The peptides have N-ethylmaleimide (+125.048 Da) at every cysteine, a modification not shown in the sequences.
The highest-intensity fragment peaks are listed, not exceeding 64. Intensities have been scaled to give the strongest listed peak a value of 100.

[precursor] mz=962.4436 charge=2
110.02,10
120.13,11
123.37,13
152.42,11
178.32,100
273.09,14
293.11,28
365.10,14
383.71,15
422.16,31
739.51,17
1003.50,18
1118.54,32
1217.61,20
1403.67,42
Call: YEEVGEVDGTAGLAQEEK
Conf.: fairly confident, 90%
PTMs: none | Formula: C81H126N20O34 | Error: -1.0 ppm | Intensity explained: 46% | Cleavages seen: 6 of 17 | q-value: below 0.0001 | Neutral mass: 1922.873 Da | Stretches of unproven order: Y1-E2, G5-E6, G9-K18
Explained peaks: b2 293.11, b3 422.16, y10 1003.50, y11 1118.54, y12 1217.61, y14 1403.67

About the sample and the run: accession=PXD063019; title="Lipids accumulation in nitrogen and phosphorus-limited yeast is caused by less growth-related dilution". Species in the dataset: Yarrowia lipolytica and Rhodotorula toruloides. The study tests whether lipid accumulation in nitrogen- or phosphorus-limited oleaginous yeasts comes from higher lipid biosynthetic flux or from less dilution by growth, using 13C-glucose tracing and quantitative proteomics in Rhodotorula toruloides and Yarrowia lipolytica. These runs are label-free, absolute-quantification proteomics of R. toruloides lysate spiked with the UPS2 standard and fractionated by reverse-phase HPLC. Experimental condition: strain: IFO0880; material: cells; method: label-free data-dependent acquisition, Orbitrap Fusion Lumos. Protease: trypsin. Peptide fragmentation: HCD.